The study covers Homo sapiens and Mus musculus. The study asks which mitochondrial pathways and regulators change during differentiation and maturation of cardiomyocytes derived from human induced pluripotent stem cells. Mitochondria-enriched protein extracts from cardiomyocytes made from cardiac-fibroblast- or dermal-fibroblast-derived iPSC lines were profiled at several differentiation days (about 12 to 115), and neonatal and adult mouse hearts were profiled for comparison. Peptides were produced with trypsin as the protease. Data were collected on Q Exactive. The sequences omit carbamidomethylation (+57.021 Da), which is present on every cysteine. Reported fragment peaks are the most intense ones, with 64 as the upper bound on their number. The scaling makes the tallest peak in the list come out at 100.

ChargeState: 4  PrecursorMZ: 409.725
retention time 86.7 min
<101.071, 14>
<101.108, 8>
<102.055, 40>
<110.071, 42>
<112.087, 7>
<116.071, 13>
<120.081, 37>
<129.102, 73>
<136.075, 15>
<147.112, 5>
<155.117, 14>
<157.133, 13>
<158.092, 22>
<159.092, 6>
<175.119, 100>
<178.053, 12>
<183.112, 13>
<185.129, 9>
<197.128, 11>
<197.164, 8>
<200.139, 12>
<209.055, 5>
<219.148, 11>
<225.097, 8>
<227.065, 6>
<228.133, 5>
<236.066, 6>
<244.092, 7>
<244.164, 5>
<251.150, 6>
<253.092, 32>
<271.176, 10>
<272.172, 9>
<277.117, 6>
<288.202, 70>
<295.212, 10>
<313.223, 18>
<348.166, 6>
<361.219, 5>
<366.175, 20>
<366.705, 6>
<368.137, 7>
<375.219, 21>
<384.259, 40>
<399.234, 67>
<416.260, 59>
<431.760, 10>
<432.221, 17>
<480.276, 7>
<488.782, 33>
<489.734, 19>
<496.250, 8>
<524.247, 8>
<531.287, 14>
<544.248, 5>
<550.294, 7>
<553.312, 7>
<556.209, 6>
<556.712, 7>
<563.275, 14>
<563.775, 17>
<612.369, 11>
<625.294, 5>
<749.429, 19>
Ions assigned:
175.119	y1
288.202	y2
416.260	y3
531.287	y4
200.139	b2
313.223	b3
384.259	b4
612.369	b6
749.429	b7
375.219	b7^2+
431.760	b8^2+
488.782	b9^2+
158.092	y1-NH3
271.176	y2-NH3
399.234	y3-NH3
183.112	b2-NH3
295.212	b3-H2O
366.705	b7-NH3^2+
101.108	a1
157.133	internal-AL-CO
185.129	internal-AL
225.097	internal-DH-CO
228.133	internal-LN
244.092	internal-NE
251.150	internal-HL
253.092	internal-DH
366.175	internal-IDH
101.071	imm(Q)
102.055	imm(E)
110.071	imm(H)
112.087	imm(R-NH3)
Proposed peptide: KALAIDHLNEDQLR
Match confidence: secure
Chemical formula: C70H118N22O23
Measured neutral mass: 1634.871 Da